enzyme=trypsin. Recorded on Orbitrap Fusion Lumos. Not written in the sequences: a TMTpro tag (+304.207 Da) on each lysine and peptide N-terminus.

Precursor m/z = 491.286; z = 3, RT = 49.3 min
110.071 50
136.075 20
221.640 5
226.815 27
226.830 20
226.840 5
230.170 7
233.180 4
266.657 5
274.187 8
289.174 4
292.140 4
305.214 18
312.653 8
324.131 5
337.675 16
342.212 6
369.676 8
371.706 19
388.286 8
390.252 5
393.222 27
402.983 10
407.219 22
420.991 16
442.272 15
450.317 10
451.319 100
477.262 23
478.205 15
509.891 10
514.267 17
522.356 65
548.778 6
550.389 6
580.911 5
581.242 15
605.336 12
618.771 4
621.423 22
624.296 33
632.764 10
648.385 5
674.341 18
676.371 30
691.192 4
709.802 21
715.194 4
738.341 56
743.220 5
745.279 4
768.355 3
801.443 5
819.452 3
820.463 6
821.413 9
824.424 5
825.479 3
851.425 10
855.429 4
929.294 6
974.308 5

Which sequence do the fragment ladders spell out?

The precursor, m/z 491.286 with charge state 3+, has neutral mass 1470.836 Da.

In the y series, reading runs from the C-terminus and begins at water plus a proton (19.018):
y1 451.319: +432.301 = K(+304.21)
y2 522.356: +71.037 = A
y3 621.423: +99.067 = V
From the last y ion to the whole peptide (MH+): 850.42 = a gap, not read here

b ions read from the N-terminal end; the starting point is a proton (1.007):
b2 477.262: +476.255 = perhaps D + G, after taking off the terminal +304.21 (order unknown)
b3 624.296: +147.034 = M(+15.99)
b4 738.341: +114.045 = N
b5 851.425: +113.084 = L/I
Mass difference, last b ion to MH+ minus H2O: 602.41 = a gap, not read here

These steps get as far as <476.255>M(ox)NLVAK, leaving the gaps open. Each L may be isoleucine.

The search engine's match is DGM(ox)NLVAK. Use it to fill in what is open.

(tmtpro)-DG weighs 476.256, for the gap of 476.255.
Whole peptide: calculated 1470.836 Da, measured 1470.836.

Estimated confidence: 99%
Identified fragments:
305.214	intact tag
451.319	y1
477.262	b2
522.356	y2
621.423	y3
624.296	b3
674.341	b4-CH4SO
738.341	b4
851.425	b5